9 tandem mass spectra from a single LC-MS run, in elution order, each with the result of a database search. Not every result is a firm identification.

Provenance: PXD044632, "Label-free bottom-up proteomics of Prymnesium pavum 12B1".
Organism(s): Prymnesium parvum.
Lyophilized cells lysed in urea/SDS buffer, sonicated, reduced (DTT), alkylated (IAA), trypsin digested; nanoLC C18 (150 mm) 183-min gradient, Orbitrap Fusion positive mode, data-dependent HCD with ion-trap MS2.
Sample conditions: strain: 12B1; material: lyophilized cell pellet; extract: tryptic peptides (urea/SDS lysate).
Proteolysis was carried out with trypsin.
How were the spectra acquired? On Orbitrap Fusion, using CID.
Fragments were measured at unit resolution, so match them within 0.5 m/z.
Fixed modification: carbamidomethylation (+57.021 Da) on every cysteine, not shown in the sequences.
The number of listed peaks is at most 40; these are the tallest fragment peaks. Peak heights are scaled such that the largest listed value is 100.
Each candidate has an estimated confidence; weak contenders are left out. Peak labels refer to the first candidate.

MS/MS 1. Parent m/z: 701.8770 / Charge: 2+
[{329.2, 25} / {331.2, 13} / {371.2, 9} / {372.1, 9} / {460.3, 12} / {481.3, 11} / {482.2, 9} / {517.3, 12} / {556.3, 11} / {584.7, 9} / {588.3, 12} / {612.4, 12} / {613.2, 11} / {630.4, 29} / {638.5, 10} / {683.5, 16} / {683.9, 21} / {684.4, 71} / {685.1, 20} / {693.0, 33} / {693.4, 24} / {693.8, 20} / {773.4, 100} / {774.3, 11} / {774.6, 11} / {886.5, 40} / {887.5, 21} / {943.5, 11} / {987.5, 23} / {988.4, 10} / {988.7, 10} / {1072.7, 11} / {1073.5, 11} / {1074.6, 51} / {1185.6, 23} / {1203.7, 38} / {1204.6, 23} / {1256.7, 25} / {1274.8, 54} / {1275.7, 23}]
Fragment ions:
- y7, 773.4
- b7-NH3 or y6-H2O, 684.4
- y12, 1274.8
- y10, 1074.6
- y8, 886.5
- y11, 1203.7
- precursor-H2O++, 693.0
- b6, 630.4
- b12, 1256.7
- b3, 329.2
- y9, 987.5
- y12 13C, 1275.7
- b11, 1185.6
- y11 13C, 1204.6
- y8 13C, 887.5
- y3, 331.2
- b6-H2O, 612.4
- y5, 588.3
- y4, 460.3
- b5, 517.3
- y7 13C, 774.3
- b9, 943.5
- b10, 1072.7
- y9 13C, 988.4
Ranked matches:
* KAESTIANQELAK	99%
PTMs: none
Source protein: Uncharacterized protein (AB1Y20_003584, A0AB34J7M4)
Taxon: Prymnesium parvum

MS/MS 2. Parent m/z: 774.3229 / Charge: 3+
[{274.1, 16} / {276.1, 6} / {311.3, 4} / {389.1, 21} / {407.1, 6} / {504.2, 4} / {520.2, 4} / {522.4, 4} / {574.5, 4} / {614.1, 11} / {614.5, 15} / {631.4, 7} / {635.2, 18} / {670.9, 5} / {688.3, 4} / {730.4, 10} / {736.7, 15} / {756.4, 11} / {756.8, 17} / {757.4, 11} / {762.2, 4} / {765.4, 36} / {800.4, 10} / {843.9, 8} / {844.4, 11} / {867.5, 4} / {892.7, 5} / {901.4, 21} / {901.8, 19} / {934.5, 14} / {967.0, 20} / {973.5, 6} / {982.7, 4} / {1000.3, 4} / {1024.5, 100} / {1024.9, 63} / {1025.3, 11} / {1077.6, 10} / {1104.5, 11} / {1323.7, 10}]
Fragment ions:
- y19++ or b19++, 1024.5
- b3, 389.1
- y17++, 901.4
- y18++, 967.0
- b5, 635.2
- y14++, 756.8
- b2 or y2, 274.1
- y20+++, 736.7
- y20++, 1104.5
- y16++, 844.4
- y6, 730.4
- y15++, 800.4
- y12++, 670.9
- y7, 867.5
- b4, 520.2
- y4, 504.2
Ranked matches:
* ICDMDSSTAADTADHPEETVR	99%
PTMs: only the fixed ones
Source protein: SecA DEAD-like N-terminal domain-containing protein (AB1Y20_003044, A0AB34J9Q0)
Taxon: Prymnesium parvum

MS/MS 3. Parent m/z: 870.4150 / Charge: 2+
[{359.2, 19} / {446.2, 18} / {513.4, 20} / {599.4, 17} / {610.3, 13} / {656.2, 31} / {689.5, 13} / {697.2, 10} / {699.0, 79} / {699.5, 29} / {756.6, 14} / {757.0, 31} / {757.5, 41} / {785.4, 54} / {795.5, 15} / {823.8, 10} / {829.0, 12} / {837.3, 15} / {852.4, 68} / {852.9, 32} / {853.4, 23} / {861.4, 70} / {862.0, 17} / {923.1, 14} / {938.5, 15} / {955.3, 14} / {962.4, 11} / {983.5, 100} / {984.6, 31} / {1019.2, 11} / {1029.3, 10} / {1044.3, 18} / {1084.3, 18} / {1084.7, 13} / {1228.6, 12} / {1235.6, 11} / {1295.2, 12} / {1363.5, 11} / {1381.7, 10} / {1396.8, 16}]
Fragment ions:
- y9, 983.5
- y13++, 699.0
- precursor-H2O++, 861.4
- y7, 785.4
- b7, 757.5
- b6, 656.2
- y9 13C, 984.6
- y3, 359.2
- y4, 446.2
- y10, 1084.3
- y13, 1396.8
- b8-NH3, 837.3
- b9-NH3, 938.5
- y14++, 756.6
- b9, 955.3
- b13-H2O, 1363.5
- b13, 1381.7
Ranked matches:
* VEDPSQTPTPELSPDK	90%
PTMs: none
Source protein: Myb-like domain-containing protein (AB1Y20_010126, A0AB34K3K3)
Taxon: Prymnesium parvum

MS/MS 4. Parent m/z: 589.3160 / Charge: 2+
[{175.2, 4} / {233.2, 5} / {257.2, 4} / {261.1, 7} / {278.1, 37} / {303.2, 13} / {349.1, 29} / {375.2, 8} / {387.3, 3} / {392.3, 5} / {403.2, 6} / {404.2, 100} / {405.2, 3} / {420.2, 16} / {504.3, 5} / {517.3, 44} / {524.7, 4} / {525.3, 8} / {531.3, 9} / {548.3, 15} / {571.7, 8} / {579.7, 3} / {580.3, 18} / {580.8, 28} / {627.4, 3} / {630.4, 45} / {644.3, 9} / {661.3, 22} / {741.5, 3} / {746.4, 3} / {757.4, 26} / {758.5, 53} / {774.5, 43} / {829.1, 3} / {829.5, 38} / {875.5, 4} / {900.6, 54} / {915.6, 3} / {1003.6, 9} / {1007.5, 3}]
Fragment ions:
- y3, 404.2
- y8, 900.6
- y6, 758.5
- y5, 630.4
- y4, 517.3
- b7, 774.5
- y7, 829.5
- b2, 278.1
- b3, 349.1
- b7-NH3, 757.4
- b6, 661.3
- precursor-H2O++, 580.3
- b4, 420.2
- b5, 548.3
- y2, 303.2
- b9, 1003.6
- b6-NH3, 644.3
- b5-NH3, 531.3
- b2-NH3, 261.1
- b4-NH3, 403.2
- a4, 392.3
- b8, 875.5
- y1, 175.2
- y3-NH3, 387.3
- a7, 746.4
- y6-NH3, 741.5
- y3 13C, 405.2
Ranked matches:
* YNAAQLITQR	99%
PTMs: none
Source protein: Prohibitin (AB1Y20_017888, A0AB34JQD7)
Taxon: Prymnesium parvum

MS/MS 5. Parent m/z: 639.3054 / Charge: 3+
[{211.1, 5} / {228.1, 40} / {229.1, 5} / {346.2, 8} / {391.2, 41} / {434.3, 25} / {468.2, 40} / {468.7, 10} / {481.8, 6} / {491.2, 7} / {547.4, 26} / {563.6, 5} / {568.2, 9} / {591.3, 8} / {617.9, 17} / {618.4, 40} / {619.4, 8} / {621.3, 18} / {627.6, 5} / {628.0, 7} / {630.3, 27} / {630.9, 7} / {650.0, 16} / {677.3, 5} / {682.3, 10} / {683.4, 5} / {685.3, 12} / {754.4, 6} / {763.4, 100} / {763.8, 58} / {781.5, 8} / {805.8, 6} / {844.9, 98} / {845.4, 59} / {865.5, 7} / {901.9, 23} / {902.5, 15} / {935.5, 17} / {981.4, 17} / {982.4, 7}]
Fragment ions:
- y15++, 844.9
- y14++, 763.8
- b3, 391.2
- b2, 228.1
- y8++, 468.2
- y5, 618.4
- y4, 547.4
- y3, 434.3
- y16++, 901.9
- b9, 981.4
- y8, 935.5
- y11++, 617.9
- b12++, 650.0
- b13++, 685.3
- b6, 682.3
- b11++, 568.2
- y5 13C, 619.4
- y6, 781.5
- b9++, 491.2
- b9 13C, 982.4
- b15++, 805.8
- y14-H2O++, 754.4
- b6 13C, 683.4
- y15+++, 563.6
- b2-NH3, 211.1
Ranked matches:
* INYPGHPSDPGYALQMR	99%
PTMs: none
Source protein: cysteine-S-conjugate beta-lyase (AB1Y20_003963, A0AB34J873)
Taxon: Prymnesium parvum

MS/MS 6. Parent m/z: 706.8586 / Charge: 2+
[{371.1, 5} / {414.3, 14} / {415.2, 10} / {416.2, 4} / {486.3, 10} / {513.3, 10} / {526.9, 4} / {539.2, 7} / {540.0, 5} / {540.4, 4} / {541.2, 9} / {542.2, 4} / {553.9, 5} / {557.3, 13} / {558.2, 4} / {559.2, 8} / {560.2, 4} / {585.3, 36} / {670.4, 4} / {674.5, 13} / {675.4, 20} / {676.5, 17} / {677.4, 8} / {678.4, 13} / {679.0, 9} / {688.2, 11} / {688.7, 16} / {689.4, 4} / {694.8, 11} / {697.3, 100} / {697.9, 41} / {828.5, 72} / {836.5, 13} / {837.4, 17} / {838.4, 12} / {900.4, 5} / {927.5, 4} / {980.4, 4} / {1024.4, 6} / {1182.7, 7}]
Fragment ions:
- y7, 828.5
- precursor-H2O++, 697.9
- b6, 585.3
- a6, 557.3
- y4, 513.3
- b5, 486.3
- b9, 900.4
- y8, 927.5
Ranked matches:
* AAVDEVPMSPLQR	90%
PTMs: none
Source protein: PKZILLA-2 giant polyketide synthase (PKZILLA-2, A0AB34JL72)
Taxon: Prymnesium parvum

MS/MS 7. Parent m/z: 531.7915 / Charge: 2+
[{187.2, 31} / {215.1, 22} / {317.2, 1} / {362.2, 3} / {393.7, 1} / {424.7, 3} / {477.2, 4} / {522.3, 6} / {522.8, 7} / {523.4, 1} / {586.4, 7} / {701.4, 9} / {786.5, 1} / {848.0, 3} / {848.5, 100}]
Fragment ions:
- y8, 848.5
- a2, 187.2
- b2, 215.1
- y7, 701.4
- precursor-H2O++, 522.8
- y6, 586.4
- b4, 477.2
- b3, 362.2
- y8++, 424.7
Ranked matches:
* TIFDPVGSVK	90%
PTMs: none
Source protein: glycerol-3-phosphate dehydrogenase (AB1Y20_021276, A0AB34JLL2)
Taxon: Prymnesium parvum

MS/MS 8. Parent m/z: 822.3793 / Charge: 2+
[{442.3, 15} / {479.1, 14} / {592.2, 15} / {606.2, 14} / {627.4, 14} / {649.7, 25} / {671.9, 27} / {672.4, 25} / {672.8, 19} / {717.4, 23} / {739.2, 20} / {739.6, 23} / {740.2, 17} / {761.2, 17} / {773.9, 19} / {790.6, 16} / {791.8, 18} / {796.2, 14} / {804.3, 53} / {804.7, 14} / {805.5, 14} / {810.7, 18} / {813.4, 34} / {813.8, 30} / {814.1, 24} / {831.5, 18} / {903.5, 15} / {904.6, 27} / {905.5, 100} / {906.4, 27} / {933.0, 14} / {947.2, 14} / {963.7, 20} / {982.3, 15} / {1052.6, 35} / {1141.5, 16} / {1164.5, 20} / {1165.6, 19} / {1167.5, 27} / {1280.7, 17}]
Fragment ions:
- y8, 905.5
- y9, 1052.6
- precursor-H2O++, 813.4
- y8 13C, 906.4
- y10, 1167.5
- b6, 739.2
- y11, 1280.7
- b5, 592.2
Ranked matches:
* YAELDM[Oxidation]PEFNISAK	90%
PTMs: oxidation on M6
Source protein: sphingolipid C(9)-methyltransferase (AB1Y20_010537, A0AB34IQ06)
Taxon: Prymnesium parvum

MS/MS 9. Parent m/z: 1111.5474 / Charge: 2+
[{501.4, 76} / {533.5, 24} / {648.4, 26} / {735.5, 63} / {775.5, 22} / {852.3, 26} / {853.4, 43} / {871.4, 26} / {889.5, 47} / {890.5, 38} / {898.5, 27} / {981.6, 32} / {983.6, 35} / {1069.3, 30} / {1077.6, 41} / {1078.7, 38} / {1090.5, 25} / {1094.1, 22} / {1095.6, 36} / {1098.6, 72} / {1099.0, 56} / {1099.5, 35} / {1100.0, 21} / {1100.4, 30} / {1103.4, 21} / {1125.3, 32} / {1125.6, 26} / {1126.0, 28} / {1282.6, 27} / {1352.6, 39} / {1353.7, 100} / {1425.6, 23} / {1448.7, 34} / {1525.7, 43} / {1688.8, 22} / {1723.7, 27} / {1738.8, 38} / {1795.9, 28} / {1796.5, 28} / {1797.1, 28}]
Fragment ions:
- y8, 889.5
- y10, 1077.6
- y12, 1352.6
- b10-H2O, 852.3
- y8-H2O, 871.4
- y4, 533.5
- y7, 775.5
- precursor-NH3++, 1103.4
Ranked matches:
* AWAVGGGGTIFQSTNGGQTWVK	60%